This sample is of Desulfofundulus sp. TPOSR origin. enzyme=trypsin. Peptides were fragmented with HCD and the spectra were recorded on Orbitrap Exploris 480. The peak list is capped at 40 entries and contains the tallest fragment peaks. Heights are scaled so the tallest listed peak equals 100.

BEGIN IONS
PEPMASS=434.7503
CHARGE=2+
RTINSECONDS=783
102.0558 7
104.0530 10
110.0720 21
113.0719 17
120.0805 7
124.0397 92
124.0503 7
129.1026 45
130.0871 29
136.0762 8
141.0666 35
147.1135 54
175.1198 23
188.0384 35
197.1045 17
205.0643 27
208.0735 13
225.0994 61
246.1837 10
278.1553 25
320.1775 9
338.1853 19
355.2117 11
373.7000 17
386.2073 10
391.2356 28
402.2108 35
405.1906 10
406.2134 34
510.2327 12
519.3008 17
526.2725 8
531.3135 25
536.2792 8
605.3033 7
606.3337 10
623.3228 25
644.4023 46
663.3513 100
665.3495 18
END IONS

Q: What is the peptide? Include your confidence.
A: SHLN(deam)GLVK (confidence 95%)

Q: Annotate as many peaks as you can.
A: 110.0720 = imm H | 129.1026 = y1-H2O | 130.0871 = y1-NH3 | 147.1135 = y1 | 197.1045 = a2 | 225.0994 = b2 | 246.1837 = y2 | 320.1775 = b3-H2O | 338.1853 = b3 | 391.2356 = y7++ | 510.2327 = b5 | 531.3135 = y5 | 605.3033 = b6-H2O | 623.3228 = b6 | 644.4023 = y6

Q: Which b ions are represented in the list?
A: b2, b3, b5 and b6.

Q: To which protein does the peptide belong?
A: 23S rRNA (Guanosine2251-2'-O)-methyltransferase (SAMN02745219_01612, A0A1M6G3F3, Desulfofundulus thermosubterraneus), residues 61 to 68.

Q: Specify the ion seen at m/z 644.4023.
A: Ion y6 is the peak at m/z 644.4023: the last 6 residues (LNGLVK), charge 1+.